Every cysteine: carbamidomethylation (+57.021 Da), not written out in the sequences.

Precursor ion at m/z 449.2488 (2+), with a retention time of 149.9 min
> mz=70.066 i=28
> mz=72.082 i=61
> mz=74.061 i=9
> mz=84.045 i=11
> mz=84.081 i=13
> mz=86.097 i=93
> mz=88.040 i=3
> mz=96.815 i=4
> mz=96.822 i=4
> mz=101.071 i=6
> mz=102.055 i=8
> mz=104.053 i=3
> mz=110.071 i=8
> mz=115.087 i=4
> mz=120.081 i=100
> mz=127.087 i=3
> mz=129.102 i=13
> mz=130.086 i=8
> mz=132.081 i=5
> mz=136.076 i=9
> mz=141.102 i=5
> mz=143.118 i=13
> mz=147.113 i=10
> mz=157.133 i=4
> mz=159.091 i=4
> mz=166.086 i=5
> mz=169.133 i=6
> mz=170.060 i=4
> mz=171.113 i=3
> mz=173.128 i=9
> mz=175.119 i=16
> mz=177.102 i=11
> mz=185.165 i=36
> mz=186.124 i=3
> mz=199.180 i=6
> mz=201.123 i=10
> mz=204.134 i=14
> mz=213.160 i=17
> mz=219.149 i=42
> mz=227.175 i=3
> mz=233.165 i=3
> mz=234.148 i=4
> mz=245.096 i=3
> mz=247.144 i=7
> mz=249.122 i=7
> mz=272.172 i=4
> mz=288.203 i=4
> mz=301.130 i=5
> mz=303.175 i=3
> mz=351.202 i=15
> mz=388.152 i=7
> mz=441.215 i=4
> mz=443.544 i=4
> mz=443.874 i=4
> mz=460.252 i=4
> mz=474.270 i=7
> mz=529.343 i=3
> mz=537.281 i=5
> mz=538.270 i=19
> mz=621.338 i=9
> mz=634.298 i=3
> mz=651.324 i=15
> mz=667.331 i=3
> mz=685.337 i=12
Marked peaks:
y1: 147.113
y3: 441.215
y4: 538.270
y5: 685.337
b2: 213.160
y1-H2O: 129.102
y1-NH3: 130.086
y4-CH4SO: 474.270
y5-CH4SO: 621.338
a2: 185.165
int. PM(ox): 245.096
imm P: 70.066
imm V: 72.082
imm K-NH3: 84.081
imm L/I: 86.097
imm M: 104.053
imm F: 120.081
First choice: VLFPM(ox)FK
Probability: 98%
Other candidates: none in contention
Modifications: oxidation on M5
Share of listed intensity explained: 57%
Bonds covered: 4 of 6
Order taken from the database: V1-L2, M5-F6

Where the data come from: Sample details: organism: Synechococcus; treatment: uninfected. Peptides were produced with trypsin as the protease. Instrument and fragmentation method: Q Exactive, HCD.